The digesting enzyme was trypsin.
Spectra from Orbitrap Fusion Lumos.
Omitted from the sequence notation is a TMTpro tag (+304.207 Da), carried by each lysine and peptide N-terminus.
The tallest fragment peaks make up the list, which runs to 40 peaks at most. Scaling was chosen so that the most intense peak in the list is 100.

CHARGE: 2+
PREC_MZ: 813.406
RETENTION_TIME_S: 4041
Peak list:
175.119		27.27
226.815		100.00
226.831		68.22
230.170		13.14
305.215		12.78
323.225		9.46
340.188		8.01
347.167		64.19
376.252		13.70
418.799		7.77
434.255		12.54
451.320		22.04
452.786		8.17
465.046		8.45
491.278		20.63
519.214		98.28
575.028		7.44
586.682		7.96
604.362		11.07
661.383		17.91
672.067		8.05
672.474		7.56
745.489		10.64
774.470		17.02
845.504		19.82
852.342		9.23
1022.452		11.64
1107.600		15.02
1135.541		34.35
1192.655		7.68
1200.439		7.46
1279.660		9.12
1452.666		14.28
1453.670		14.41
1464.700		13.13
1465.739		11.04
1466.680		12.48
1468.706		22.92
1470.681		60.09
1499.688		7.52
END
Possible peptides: {"ADLGIAFDGDGDR": "99%"}
Mods: only the fixed ones
Monoisotopic mass: 1624.8018 Da
Bond coverage: 9 of 12
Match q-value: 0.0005
Fragment annotation:
ion	m/z
y1	175.12
intact tag	305.22
y3	347.17
b1	376.25
b2	491.28
y5	519.21
b3	604.36
b4	661.38
b5	774.47
b6	845.50
y8	852.34
y10	1022.45
b8	1107.60
y11	1135.54